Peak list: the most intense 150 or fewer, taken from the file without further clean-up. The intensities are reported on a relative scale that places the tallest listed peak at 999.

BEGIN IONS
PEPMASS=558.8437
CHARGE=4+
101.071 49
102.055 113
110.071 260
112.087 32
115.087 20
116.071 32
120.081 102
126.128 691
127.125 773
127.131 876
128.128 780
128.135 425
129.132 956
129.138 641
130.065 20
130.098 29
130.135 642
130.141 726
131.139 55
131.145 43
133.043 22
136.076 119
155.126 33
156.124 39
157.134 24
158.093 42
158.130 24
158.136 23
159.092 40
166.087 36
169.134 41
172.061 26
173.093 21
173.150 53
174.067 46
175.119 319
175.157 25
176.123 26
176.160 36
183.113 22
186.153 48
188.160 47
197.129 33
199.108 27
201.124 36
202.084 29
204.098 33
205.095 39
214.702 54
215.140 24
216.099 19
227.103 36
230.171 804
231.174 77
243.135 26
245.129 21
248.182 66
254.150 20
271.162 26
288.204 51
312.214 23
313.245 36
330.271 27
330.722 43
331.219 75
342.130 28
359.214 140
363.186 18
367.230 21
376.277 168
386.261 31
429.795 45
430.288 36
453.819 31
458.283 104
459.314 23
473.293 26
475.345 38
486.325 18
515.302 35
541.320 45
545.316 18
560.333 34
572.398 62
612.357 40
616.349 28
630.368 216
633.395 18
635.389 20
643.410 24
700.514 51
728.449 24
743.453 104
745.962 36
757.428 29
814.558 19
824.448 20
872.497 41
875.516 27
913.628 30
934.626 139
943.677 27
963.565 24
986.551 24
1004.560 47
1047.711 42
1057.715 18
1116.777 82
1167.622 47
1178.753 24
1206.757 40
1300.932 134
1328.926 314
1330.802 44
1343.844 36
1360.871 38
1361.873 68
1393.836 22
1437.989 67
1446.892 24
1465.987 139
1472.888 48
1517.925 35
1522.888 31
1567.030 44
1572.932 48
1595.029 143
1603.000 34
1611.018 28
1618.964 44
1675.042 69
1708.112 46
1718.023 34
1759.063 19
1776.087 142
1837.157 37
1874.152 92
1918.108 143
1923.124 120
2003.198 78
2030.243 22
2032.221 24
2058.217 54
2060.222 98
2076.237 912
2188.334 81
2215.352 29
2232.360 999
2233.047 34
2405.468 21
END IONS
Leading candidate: [+229.1629]-EVTAIETK[+229.1629]LEQK[+229.1629]R 99%
Chemical formula: C90[13C]12H177N22[15N]3O29
Theoretical neutral mass: 2231.3458 Da
Cleavages seen: 8 of 12
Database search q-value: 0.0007
Protein match: Structural maintenance of chromosomes protein 1A (SMC1A, Q14683)
Location: 911-923
Explained peaks:
175.12  y1 +R
330.72  y3^2 +QK[+229.1629]
1360.87  y7
1603.00  y9 +IE
1874.15  y12 +VTA
359.21  b1 +[+229.1629]-E
458.28  b2 +V
630.37  b4 +TA
743.45  b5 +I
872.50  b6 +E
1330.80  b8 +TK[+229.1629]
1572.93  b10 +LE
158.09  y1-NH3
643.41  y3-NH3
1343.84  y7-NH3
1472.89  y8-NH3
541.32  b3-H2O
612.36  b4-H2O
331.22  a1
430.29  a2
2232.36  p
101.07  Imm-Q
102.06  Imm-E
112.09  Imm-R-NH3
230.17  intact tag
126.13  reporter ion
127.13  reporter ion
127.13  reporter ion
128.13  reporter ion
128.14  reporter ion
129.13  reporter ion
129.14  reporter ion
130.14  reporter ion
130.14  reporter ion
131.14  reporter ion
131.15  reporter ion
176.12  y1 13C
231.17  intact tag 13C

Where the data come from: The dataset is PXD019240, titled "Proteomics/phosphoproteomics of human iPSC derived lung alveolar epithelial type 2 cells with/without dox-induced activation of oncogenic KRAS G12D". Organism of origin: Homo sapiens. Sample conditions: strain: iPSC line with NKX2-1 GFP and SFTPC tdTomato reporters; material: iPSC-derived alveolar epithelial type 2 cells; genotype: doxycycline-inducible KRAS G12D in AAVS1; extract: whole proteome; tmt mix: doxycycline vs vehicle. The peptides come from proteins digested with trypsin. Instrument used: Q Exactive HF-X. Processing: isotope clusters collapsed and converted to charge 1; other peaks left as measured.